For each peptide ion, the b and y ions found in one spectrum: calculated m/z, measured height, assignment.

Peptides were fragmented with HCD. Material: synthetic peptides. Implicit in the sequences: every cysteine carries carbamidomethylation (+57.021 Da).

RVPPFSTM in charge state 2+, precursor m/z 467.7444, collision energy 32
785.430|16 (b7)
684.383|37 (b6)
597.351|59 (b5)
353.230|29 (b3)
342.695|7 (b6^2)
299.179|5 (b5^2)
251.106|37 (y2)
225.645|6 (b4^2)
150.058|100 (y1)

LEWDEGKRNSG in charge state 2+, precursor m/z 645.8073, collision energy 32
1177.523|12 (y10)
1048.481|84 (y9)
862.401|90 (y8)
747.374|64 (y7)
673.283|2 (b5)
618.332|53 (y6)
608.291|3 (b10^2)
589.265|42 (y10^2)
564.775|3 (b9^2)
561.310|8 (y5)
544.240|6 (b4)
524.744|100 (y9^2)
433.215|17 (y4)
431.704|13 (y8^2)
429.213|3 (b3)
374.191|9 (y7^2)
277.114|1 (y3)
243.134|43 (b2)
163.071|3 (y2)

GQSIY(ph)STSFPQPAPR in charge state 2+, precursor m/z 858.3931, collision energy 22
1530.699|5 (y13)
1444.614|7 (b13)
1443.667|3 (y12)
1330.583|27 (y11)
1276.525|12 (b11)
1087.553|23 (y10)
1051.413|20 (b9)
1000.521|10 (y9)
904.345|7 (b8)
899.473|19 (y8)
829.882|1 (y14^2)
817.313|5 (b7)
812.441|27 (y7)
765.853|35 (y13^2)
722.337|11 (y12^2)
716.265|3 (b6)
665.795|2 (y11^2)
665.373|100 (y6)
629.233|13 (b5)
568.320|4 (y5)
440.262|41 (y4)
386.203|6 (b4)
343.209|2 (y3)
273.119|7 (b3)
272.172|20 (y2)
186.087|6 (b2)
175.119|1 (y1)

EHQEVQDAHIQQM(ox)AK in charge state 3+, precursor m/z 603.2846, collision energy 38
942.483|4 (y8)
937.401|10 (b8)
871.445|12 (y7)
866.364|9 (b7)
734.387|25 (y6)
707.343|3 (y12^2)
658.305|8 (b11^2)
642.822|4 (y11^2)
623.278|12 (b5)
621.302|20 (y5)
537.734|4 (b9^2)
524.210|12 (b4)
493.244|7 (y4)
471.745|13 (y8^2)
436.226|10 (y7^2)
395.167|27 (b3)
365.185|10 (y3)
267.109|100 (b2)
218.150|22 (y2)
147.113|24 (y1)

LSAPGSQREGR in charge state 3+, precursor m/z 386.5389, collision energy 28
522.763|100 (y10^2)
479.247|54 (y9^2)
443.728|69 (y8^2)
395.202|7 (y7^2)
232.140|5 (y2)
201.123|6 (b2)

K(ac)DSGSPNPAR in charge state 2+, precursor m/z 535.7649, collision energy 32
900.417|45 (y9)
785.390|100 (y8)
728.321|3 (b7)
698.358|33 (y7)
641.337|18 (y6)
554.305|72 (y5)
517.225|7 (b5)
457.252|5 (y4)
430.193|2 (b4)
373.172|16 (b3)
343.209|26 (y3)
286.140|51 (b2)
277.656|2 (y5^2)
246.156|2 (y2)
175.119|10 (y1)

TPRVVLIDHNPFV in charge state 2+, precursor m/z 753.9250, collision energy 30
1145.643|40 (b10)
1031.600|16 (b9)
894.541|33 (b8)
841.420|1 (y7)
779.514|11 (b7)
728.336|4 (y6)
703.401|2 (y12^2)
695.385|19 (b12^2)
666.430|5 (b6)
621.851|21 (b11^2)
613.309|3 (y5)
573.325|100 (b10^2)
553.346|3 (b5)
516.303|30 (b9^2)
476.250|9 (y4)
447.774|2 (b8^2)
362.207|46 (y3)
355.209|1 (b3)
265.155|11 (y2)
118.086|1 (y1)

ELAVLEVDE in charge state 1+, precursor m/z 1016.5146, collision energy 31
655.366|25 (b6)
604.282|7 (y5)
526.324|18 (b5)
413.239|74 (b4)
362.156|14 (y3)
314.171|100 (b3)
263.087|17 (y2)
243.134|75 (b2)
148.060|13 (y1)

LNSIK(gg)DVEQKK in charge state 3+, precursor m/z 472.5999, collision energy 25
988.542|6 (y7)
785.415|2 (b6)
746.404|8 (y6)
651.854|86 (y10^2)
635.344|2 (b10^2)
631.377|4 (y5)
594.833|100 (y9^2)
551.317|14 (y8^2)
532.309|7 (y4)
494.775|16 (y7^2)
403.266|4 (y3)
373.706|1 (y6^2)
316.192|10 (y5^2)
315.166|3 (b3)
275.208|2 (y2)
228.134|15 (b2)
147.113|3 (y1)

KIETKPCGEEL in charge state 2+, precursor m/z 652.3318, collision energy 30
1175.561|45 (y10)
1172.562|4 (b10)
1062.477|82 (y9)
1043.519|12 (b9)
933.435|32 (y8)
857.455|5 (b7)
832.387|14 (y7)
704.292|100 (y6)
697.424|2 (b6)
607.239|4 (y5)
600.372|43 (b5)
588.284|2 (y10^2)
586.784|73 (b10^2)
522.263|25 (b9^2)
472.277|12 (b4)
457.742|2 (b8^2)
371.229|23 (b3)
261.145|9 (y2)
242.186|27 (b2)
132.102|7 (y1)

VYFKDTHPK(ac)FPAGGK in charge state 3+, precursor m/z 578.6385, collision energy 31
1305.663|2 (b10)
1196.606|7 (y11)
1081.579|4 (y10)
980.531|4 (y9)
891.436|14 (b7)
843.472|70 (y8)
817.920|34 (y14^2)
765.891|2 (b13^2)
754.377|2 (b6)
746.420|8 (y7)
737.380|5 (b12^2)
736.388|100 (y13^2)
662.854|42 (y12^2)
653.329|13 (b5)
598.807|20 (y11^2)
579.801|1 (b9^2)
576.314|20 (y6)
541.293|17 (y10^2)
490.769|4 (y9^2)
429.246|31 (y5)
422.240|73 (y8^2)
332.193|2 (y4)
263.139|21 (b2)
261.156|11 (y3)
204.134|5 (y2)
147.113|8 (y1)

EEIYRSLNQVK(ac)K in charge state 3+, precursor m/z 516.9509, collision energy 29
858.504|2 (y7)
771.472|2 (y6)
710.401|8 (y11^2)
658.388|25 (y5)
645.880|71 (y10^2)
589.338|100 (y9^2)
544.345|11 (y4)
507.806|32 (y8^2)
416.287|19 (y3)
329.698|3 (y5^2)
317.218|26 (y2)
259.092|11 (b2)
147.113|8 (y1)

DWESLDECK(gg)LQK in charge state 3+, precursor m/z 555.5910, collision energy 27
1034.494|46 (y7)
919.467|30 (y6)
790.424|31 (y5)
682.330|100 (y10^2)
630.393|19 (y4)
617.808|68 (y9^2)
574.292|31 (y8^2)
517.750|30 (y7^2)
460.237|7 (y6^2)
431.156|14 (b3)
395.716|6 (y5^2)
388.255|21 (y3)
302.114|94 (b2)
275.171|24 (y2)
147.113|62 (y1)

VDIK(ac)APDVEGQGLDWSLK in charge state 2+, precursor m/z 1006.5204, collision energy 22
1684.854|2 (y15)
1665.812|2 (b15)
1514.749|34 (y14)
1479.733|2 (b14)
1443.711|100 (y13)
1364.706|3 (b13)
1346.659|3 (y12)
1231.632|4 (y11)
1194.600|3 (b11)
1132.563|12 (y10)
1066.542|1 (b10)
1009.520|6 (b9)
1003.521|13 (y9)
946.499|2 (y8)
899.473|15 (y16^2)
880.477|8 (b8)
842.931|20 (y15^2)
818.441|7 (y7)
781.409|1 (b7)
757.878|7 (y14^2)
722.359|7 (y13^2)
666.382|1 (b6)
648.335|5 (y5)
569.329|65 (b5)
533.308|5 (y4)
498.292|28 (b4)
347.229|5 (y3)
328.187|2 (b3)
260.197|2 (y2)
147.113|2 (y1)